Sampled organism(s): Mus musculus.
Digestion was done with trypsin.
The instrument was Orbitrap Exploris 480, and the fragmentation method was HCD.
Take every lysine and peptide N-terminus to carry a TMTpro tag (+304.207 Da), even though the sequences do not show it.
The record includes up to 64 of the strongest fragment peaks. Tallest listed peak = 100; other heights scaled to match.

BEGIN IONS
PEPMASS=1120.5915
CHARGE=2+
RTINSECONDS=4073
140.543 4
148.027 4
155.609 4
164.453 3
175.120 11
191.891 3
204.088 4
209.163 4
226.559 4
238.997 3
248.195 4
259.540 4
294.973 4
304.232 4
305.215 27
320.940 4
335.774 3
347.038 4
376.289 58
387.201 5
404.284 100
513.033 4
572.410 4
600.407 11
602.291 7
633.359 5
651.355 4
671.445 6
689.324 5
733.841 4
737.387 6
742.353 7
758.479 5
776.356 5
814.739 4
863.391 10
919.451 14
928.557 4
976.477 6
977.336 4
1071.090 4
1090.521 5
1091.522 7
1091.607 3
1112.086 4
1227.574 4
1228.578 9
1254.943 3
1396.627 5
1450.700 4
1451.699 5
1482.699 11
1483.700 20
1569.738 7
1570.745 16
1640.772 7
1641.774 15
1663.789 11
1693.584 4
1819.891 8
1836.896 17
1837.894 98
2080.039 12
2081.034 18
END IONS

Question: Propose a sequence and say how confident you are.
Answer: VPVASPSAHNISSSSGAPDR, probability 0.99

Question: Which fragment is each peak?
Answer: 175.120 is y1, 305.215 is tag ion, 376.289 is a1, 387.201 is y3, 404.284 is b1, 572.410 is a3, 600.407 is b3, 602.291 is y6, 671.445 is b4, 689.324 is y7, 758.479 is b5, 776.356 is y8, 863.391 is y9, 976.477 is y10, 1090.521 is y11, 1091.522 is y11+i, 1112.086 is precursor-NH3(2+), 1227.574 is y12, 1482.699 is y15, 1569.738 is y16, 1640.772 is y17, 1836.896 is y19

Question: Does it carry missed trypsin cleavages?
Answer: It has none.

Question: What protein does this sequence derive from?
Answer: Serine/threonine-protein kinase MARK2 (Mark2, Q05512), residues 562 to 581.